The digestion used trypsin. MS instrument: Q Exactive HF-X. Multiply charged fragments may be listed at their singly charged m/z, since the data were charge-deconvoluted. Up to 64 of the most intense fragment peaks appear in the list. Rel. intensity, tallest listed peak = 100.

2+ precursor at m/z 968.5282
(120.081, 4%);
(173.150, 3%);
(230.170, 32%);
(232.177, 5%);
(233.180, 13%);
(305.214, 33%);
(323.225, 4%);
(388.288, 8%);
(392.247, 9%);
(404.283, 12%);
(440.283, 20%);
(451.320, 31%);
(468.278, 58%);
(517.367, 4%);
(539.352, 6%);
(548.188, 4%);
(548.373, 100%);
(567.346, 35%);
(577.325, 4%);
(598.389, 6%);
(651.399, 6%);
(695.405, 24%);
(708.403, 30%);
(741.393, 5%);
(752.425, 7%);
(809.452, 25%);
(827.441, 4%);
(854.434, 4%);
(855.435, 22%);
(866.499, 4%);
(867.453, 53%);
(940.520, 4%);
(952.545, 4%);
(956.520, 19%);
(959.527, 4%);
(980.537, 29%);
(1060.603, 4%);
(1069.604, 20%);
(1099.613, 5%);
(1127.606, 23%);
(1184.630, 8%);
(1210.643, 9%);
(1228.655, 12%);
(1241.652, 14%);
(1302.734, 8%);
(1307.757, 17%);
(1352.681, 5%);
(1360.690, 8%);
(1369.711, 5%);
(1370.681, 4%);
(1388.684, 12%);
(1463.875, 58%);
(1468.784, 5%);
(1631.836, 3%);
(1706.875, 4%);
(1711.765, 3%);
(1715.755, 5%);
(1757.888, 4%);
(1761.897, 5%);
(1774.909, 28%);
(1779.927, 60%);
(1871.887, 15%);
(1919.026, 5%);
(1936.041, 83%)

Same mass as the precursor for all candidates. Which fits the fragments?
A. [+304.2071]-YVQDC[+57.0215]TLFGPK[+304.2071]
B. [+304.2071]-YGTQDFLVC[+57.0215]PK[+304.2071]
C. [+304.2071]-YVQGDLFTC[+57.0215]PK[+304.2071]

C, namely [+304.2071]-YVQGDLFTC[+57.0215]PK[+304.2071].

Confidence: confident, 99%
Annotated peaks: {"120.081": "imm F", "305.214": "tag ion", "440.283": "a1", "451.320": "y1", "468.278": "b1", "539.352": "a2", "548.373": "y2", "567.346": "b2", "695.405": "b3", "708.403": "y3", "752.425": "b4", "809.452": "y4", "867.453": "b5", "952.545": "a6", "956.520": "y5", "959.527": "prec-H2O 2+", "980.537": "b6", "1069.604": "y6", "1099.613": "a7", "1127.606": "b7", "1184.630": "y7", "1210.643": "b8-H2O", "1228.655": "b8", "1241.652": "y8", "1352.681": "y9-NH3", "1360.690": "a9", "1369.711": "y9", "1370.681": "b9-H2O", "1388.684": "b9", "1468.784": "y10", "1936.041": "prec"}